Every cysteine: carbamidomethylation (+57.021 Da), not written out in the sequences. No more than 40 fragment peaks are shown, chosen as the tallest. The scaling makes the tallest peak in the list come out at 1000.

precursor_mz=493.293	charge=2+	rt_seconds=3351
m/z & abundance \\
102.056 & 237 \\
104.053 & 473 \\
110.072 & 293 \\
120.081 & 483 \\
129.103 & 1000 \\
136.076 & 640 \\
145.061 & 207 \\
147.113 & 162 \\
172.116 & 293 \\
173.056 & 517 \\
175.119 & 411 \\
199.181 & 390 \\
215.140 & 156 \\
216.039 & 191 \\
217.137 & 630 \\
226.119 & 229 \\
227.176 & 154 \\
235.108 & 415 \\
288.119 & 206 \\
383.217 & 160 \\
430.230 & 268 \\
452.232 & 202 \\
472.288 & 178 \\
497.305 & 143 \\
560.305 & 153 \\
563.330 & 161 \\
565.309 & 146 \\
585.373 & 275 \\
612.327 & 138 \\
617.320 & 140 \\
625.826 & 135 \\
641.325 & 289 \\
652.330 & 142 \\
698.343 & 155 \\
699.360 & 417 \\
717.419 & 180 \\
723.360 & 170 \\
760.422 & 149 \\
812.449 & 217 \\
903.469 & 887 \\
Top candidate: TGEILVTPR
Probability correct: 55%
Peak assignments:
immonium E	102.06
y1	175.12
b3	288.12
y4	472.29
y5	585.37

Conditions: Sample origin: Mus musculus. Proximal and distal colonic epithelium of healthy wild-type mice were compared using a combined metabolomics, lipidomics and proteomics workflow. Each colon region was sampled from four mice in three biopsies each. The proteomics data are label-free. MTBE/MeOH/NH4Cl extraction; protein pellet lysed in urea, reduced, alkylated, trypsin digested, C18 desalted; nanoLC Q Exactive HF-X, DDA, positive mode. Experimental condition: genotype: wild type; health: healthy. Cleavage enzyme: trypsin. Fragmentation: HCD; instrument: Q Exactive HF-X.